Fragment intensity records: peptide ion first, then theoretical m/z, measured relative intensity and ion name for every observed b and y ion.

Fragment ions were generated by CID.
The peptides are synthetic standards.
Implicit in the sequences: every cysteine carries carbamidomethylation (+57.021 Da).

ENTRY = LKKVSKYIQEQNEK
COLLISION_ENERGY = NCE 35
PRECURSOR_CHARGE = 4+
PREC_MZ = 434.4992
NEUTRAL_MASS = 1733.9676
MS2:
[147.113, 143] = y1|[185.644, 36] = b3++|[195.603, 107] = y3++|[235.178, 107] = b4++|[242.186, 179] = b2|
[259.632, 71] = y4++|[276.155, 107] = y2|[320.880, 107] = b8+++|[342.742, 179] = b6++|[363.566, 322] = b9+++|
[370.281, 250] = b3|[388.183, 143] = y6++|[390.198, 857] = y3|[406.580, 821] = b10+++|[422.882, 322] = y10+++|
[424.274, 179] = b7++|[444.725, 36] = y7++|[449.266, 322] = b11+++|[455.905, 71] = y11+++|[469.350, 71] = b4|
[480.816, 821] = b8++|[487.280, 214] = b12+++|[498.603, 214] = y12+++|[518.257, 929] = y4|[526.256, 71] = y8++|
[530.295, 679] = b13+++|[541.302, 964] = y13+++|[544.845, 893] = b9++|[556.382, 71] = b5|[590.304, 71] = y9++|
[609.366, 643] = b10++|[633.820, 143] = y10++|[647.299, 1000] = y5|[673.396, 214] = b11++|[683.354, 107] = y11++|
[684.477, 71] = b6|[730.417, 322] = b12++|[747.402, 107] = y12++|[775.358, 36] = y6|[847.540, 36] = b7

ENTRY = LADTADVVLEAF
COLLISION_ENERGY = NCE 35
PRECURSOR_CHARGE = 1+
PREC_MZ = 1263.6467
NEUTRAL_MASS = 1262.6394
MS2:
[587.267, 10] = b6|[686.336, 100] = b7|[785.404, 280] = b8|[898.488, 190] = b9|[1027.531, 610] = b10|
[1098.568, 1000] = b11

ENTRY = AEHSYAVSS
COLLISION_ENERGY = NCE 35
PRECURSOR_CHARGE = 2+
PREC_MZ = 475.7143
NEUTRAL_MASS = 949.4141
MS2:
[193.082, 420] = y2|[292.150, 40] = y3|[363.187, 10] = y4|[379.677, 50] = b7++|[423.193, 580] = b8++|
[588.241, 20] = b5|[659.278, 90] = b6|[758.347, 1000] = b7|[845.379, 170] = b8

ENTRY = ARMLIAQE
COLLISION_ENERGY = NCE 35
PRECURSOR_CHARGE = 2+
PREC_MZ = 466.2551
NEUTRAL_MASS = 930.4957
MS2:
[148.060, 190] = y1|[228.146, 50] = b2|[276.119, 210] = y2|[328.699, 70] = b6++|[347.156, 650] = y3|
[359.186, 20] = b3|[392.729, 530] = b7++|[430.737, 30] = y7++|[460.240, 150] = y4|[472.270, 160] = b4|
[585.354, 1000] = b5|[656.391, 400] = b6|[704.365, 90] = y6|[784.450, 730] = b7

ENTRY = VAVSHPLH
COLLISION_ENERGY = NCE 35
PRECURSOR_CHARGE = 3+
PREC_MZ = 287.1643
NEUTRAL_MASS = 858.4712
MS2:
[156.077, 10] = y1|[171.113, 160] = b2|[183.610, 20] = y3++|[247.640, 30] = b5++|[252.140, 40] = y4++|
[295.656, 60] = y5++|[345.190, 1000] = y6++|[366.214, 40] = y3|[380.709, 780] = y7++

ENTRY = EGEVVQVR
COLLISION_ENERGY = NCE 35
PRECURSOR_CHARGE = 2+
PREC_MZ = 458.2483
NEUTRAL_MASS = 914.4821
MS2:
[175.119, 140] = y1|[187.071, 10] = b2|[274.187, 270] = y2|[300.695, 30] = y5++|[316.114, 60] = b3|
[365.216, 40] = y6++|[393.727, 20] = y7++|[402.246, 1000] = y3|[415.182, 90] = b4|[501.314, 750] = y4|
[514.251, 50] = b5|[600.383, 180] = y5|[642.309, 20] = b6|[729.425, 20] = y6|[741.378, 20] = b7

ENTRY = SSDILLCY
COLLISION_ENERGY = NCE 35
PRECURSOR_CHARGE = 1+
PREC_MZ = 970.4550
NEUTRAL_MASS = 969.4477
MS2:
[290.098, 10] = b3|[342.112, 120] = y2|[403.182, 80] = b4|[455.196, 200] = y3|[516.266, 310] = b5|
[568.280, 130] = y4|[629.350, 780] = b6|[681.364, 50] = y5|[789.381, 1000] = b7|[796.391, 30] = y6